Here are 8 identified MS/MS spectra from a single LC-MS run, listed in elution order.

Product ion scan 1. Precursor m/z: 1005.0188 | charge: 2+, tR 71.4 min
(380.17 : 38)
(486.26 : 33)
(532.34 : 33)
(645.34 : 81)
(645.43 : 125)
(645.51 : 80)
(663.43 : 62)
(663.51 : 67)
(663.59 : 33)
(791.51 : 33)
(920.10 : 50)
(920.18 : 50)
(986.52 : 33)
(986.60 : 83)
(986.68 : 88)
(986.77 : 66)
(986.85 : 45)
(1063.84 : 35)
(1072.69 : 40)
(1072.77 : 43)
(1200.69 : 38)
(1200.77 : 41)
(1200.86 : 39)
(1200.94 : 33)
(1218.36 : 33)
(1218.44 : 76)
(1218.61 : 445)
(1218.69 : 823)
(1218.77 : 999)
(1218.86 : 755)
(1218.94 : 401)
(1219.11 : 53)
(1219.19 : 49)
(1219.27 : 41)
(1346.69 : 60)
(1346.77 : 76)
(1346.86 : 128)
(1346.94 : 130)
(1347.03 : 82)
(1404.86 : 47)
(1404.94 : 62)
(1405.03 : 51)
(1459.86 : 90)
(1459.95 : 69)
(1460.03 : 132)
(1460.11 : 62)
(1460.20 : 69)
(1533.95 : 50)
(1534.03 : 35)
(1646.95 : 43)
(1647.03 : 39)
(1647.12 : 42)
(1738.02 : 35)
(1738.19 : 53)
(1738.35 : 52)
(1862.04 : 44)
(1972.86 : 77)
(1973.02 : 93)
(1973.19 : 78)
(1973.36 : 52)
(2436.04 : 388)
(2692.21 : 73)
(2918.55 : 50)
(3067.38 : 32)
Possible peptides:
* VATYDLKPQMSAVEITDK (probable)
Formula: C88H145N21O30S
Matched intensity: 25%
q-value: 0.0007
Matched peaks:
1218.77	y11
1460.03	y13
1346.94	y12
645.43	b6-H2O
663.51	b6
1404.94	b13
1738.19	y15
920.18	y16++
1533.95	b14
1646.95	b15
1200.77	y11-H2O
791.51	b7
532.34	b5-H2O

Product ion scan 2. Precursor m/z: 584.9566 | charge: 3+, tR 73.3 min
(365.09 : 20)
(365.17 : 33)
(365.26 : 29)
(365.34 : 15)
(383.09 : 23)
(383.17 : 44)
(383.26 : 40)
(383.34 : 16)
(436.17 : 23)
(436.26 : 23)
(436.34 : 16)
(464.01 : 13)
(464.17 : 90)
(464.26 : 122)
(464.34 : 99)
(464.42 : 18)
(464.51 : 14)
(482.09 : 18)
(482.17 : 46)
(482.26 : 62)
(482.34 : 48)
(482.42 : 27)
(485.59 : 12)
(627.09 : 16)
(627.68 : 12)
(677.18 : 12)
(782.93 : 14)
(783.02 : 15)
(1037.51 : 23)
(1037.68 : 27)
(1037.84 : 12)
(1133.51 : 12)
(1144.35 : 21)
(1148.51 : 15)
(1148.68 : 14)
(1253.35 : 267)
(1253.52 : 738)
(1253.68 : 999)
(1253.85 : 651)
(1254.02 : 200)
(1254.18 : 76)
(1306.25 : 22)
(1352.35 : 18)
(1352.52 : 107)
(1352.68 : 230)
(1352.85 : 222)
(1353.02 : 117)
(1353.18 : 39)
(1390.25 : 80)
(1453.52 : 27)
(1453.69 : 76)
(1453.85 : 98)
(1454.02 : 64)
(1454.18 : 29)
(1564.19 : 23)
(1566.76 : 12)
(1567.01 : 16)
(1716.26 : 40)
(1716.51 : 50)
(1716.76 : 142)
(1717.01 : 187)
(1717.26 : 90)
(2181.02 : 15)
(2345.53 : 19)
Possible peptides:
* EGLTVSEYFVSTHGAR (probable)
Formula: C77H117N21O26
Matched intensity: 26%
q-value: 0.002
Matched peaks:
1253.68	y11
1352.68	y12
1453.85	y13
482.26	b5-H2O
383.17	b4-H2O
1037.68	y9
1567.01	y14

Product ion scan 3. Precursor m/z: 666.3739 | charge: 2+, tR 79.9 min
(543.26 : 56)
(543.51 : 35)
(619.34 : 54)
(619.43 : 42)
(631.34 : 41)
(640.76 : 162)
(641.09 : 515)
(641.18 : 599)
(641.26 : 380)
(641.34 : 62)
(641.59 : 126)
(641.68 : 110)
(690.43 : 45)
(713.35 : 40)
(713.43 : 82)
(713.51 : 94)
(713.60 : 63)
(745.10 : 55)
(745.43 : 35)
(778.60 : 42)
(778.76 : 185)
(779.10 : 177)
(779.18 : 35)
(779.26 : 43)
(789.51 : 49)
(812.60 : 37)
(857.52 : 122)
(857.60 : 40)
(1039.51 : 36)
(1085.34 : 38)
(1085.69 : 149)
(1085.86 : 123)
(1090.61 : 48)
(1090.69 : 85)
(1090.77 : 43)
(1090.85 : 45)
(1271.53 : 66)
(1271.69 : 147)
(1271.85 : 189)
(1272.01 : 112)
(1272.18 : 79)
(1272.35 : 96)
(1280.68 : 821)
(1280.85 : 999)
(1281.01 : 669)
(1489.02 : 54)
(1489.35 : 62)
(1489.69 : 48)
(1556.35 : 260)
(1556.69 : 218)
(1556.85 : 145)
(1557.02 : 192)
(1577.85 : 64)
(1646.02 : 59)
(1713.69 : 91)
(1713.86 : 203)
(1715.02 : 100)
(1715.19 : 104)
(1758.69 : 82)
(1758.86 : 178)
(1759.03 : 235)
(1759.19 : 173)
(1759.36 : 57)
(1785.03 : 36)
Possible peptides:
* FVC(+57.02)LVAVEPGIK (probable)
Formula: C62H102N14O16S
Matched intensity: 5%
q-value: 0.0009
Matched peaks:
1085.69	y10
713.51	y7
619.34	b5
789.51	b7
690.43	b6
812.60	y8

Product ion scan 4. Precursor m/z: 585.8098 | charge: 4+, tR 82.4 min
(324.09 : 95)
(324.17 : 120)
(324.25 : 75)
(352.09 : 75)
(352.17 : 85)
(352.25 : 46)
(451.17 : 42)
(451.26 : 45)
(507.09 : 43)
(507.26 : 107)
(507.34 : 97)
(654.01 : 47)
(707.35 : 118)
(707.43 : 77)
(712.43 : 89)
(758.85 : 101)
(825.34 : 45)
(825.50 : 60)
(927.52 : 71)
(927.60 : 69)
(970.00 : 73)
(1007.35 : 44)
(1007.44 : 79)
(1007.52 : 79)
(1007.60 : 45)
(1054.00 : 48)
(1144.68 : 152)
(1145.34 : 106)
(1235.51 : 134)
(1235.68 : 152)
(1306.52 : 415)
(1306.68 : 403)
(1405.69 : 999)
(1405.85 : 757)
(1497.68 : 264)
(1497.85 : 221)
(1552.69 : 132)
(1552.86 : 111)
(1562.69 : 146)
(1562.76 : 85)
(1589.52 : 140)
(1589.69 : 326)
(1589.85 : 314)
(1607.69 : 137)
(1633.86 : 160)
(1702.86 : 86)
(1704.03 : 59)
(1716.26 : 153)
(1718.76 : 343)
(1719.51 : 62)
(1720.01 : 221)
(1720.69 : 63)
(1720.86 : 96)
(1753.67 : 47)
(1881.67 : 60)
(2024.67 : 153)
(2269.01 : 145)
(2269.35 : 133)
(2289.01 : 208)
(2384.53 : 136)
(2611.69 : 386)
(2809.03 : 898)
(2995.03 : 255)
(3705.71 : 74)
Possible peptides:
* KENLNLIVC(+57.02)HLGNGASISC(+57.02)IK (probable)
Formula: C99H170N30O31S2
Matched intensity: 11%
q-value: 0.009
Matched peaks:
1497.68	y14-H2O
1633.86	b15
1562.69	b14
707.35	y6
507.26	y4
758.85	y14++
712.43	b6
1702.86	b16-H2O
825.50	b7
1704.03	b16-H2O 13C

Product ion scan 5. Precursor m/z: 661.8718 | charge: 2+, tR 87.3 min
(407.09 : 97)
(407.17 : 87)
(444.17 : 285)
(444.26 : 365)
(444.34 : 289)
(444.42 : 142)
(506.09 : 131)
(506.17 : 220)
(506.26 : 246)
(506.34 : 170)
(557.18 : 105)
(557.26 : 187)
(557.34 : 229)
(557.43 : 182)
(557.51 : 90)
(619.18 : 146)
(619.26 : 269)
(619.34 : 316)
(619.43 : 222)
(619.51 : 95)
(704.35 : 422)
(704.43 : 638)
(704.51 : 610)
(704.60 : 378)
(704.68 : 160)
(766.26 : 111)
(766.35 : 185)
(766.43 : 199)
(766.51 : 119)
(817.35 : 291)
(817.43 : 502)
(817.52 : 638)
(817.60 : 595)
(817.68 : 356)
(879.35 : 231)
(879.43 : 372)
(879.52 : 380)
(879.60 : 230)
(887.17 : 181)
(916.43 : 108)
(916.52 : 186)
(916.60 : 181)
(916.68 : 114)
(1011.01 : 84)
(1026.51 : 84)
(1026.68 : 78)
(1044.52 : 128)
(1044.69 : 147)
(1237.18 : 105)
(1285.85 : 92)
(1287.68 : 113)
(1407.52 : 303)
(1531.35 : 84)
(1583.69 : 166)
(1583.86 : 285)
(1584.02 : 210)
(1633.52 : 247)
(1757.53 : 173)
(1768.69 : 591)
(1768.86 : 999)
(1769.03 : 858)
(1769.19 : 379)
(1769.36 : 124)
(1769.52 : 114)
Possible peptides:
* YDQVIFLPISK (confident)
Formula: C64H99N13O17
Matched intensity: 21%
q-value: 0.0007
Matched peaks:
704.43	y6
817.52	y7
879.52	b7
444.26	y4
619.34	b5
506.26	b4
557.34	y5
766.43	b6
916.52	y8
1044.69	y9
407.09	b3
1026.68	y9-H2O

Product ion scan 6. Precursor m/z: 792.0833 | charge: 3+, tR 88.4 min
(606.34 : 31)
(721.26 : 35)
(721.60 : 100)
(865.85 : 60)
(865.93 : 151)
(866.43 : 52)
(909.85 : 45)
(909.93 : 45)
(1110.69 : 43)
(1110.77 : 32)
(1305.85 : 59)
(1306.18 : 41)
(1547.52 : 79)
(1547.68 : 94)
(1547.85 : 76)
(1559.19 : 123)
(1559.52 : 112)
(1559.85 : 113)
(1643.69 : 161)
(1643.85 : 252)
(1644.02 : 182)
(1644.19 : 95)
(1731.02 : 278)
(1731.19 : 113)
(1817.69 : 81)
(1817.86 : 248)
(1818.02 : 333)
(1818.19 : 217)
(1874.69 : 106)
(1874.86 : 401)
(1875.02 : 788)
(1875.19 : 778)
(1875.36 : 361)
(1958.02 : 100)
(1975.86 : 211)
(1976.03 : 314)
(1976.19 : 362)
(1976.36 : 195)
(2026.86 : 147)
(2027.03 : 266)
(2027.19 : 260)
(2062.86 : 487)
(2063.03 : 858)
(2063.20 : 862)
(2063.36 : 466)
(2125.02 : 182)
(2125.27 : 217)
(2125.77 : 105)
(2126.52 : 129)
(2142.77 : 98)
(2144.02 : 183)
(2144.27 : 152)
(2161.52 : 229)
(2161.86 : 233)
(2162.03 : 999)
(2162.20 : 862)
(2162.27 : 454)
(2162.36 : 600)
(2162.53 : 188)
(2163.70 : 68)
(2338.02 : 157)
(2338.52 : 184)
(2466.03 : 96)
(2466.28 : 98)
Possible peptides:
* VIVSTGSSGNNYLILHLADSTGR (probable)
Formula: C102H168N30O35
Matched intensity: 30%
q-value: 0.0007
Matched peaks:
2162.03	y21
2063.20	y20
1875.02	y18
1976.19	y19
1818.02	y17
1731.02	y16
1643.85	y15
2125.27	b21-H2O
2144.27	y21-H2O
865.93	y16++
721.60	y21+++
1958.02	y19-H2O
909.93	y17++
606.34	y6

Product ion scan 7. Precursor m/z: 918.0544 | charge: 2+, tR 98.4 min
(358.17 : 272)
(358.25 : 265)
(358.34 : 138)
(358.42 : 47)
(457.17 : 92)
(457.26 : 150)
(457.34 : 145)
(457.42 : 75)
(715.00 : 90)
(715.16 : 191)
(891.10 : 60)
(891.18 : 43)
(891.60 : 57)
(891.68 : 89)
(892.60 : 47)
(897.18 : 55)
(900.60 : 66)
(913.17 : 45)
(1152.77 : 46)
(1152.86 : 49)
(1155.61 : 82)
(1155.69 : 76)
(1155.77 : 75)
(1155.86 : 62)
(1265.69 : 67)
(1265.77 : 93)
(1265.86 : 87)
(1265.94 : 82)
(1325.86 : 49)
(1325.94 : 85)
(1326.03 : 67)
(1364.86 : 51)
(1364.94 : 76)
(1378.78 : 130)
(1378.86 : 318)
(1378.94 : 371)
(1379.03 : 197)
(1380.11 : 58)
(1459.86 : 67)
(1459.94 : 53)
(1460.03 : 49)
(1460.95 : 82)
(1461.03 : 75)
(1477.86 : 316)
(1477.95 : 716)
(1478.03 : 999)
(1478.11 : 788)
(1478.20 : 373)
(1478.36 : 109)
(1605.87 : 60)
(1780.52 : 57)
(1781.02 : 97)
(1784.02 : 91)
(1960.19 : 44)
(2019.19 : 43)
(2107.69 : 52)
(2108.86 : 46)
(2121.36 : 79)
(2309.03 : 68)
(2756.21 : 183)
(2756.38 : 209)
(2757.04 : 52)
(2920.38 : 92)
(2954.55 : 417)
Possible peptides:
* VLLALGLTENQIIVPNK (probable)
Formula: C84H147N21O24
Matched intensity: 25%
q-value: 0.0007
Matched peaks:
1478.03	b14
1378.94	b13
358.17	y3
457.26	y4
1265.77	b12
1325.94	y12
1460.95	b14-NH3
1155.61	y10
1459.86	b14-H2O
1605.87	y15-NH3
1152.86	b11

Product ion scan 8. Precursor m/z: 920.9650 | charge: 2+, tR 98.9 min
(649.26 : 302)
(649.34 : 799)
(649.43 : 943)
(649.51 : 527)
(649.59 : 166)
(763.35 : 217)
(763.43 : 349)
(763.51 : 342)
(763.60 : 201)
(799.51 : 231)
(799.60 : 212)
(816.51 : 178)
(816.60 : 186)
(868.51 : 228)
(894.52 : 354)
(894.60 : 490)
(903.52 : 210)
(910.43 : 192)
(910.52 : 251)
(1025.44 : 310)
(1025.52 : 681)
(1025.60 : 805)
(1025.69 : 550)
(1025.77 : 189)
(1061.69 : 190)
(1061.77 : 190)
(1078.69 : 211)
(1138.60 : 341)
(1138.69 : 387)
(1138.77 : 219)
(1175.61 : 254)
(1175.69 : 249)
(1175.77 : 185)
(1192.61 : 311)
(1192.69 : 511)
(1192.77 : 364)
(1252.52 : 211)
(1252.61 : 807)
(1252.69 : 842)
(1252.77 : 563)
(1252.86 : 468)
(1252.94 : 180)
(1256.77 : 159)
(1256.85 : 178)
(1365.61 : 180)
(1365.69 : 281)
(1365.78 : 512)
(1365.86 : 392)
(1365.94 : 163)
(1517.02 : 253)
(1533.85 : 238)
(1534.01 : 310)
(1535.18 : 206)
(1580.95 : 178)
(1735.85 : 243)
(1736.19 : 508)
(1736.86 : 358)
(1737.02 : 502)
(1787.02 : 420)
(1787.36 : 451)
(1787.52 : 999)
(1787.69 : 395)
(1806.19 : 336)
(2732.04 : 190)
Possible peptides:
* FTNILNLDFNPYQNK (probable)
Formula: C85H125N21O25
Matched intensity: 27%
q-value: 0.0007
Matched peaks:
649.43	y5
1252.69	y10
1025.60	y8
1365.78	y11
1192.69	b10
1138.69	y9
763.43	y6
1175.61	b10-NH3
910.52	y7
799.51	b7-NH3
1078.69	b9
903.52	a8
1061.69	b9-NH3
816.60	b7
1580.95	b13

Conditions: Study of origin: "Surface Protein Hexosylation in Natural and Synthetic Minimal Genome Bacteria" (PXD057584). The study covers Mycoplasmoides genitalium G37 and Mycoplasma mycoides subsp. capri str. GM12. Experimental condition: strain: JCVI-Syn3A; material: membrane-enriched cell fraction; genotype: synthetic minimal genome; medium: SP4 medium with 3 mg/mL maltose; time: stationary phase; extract: trypsin/Lys-C digest, C18 cleanup. The digesting enzyme was trypsin. Analysis was carried out on LTQ Orbitrap Velos Pro. Low-resolution MS/MS; allow 0.5 m/z on fragment masses.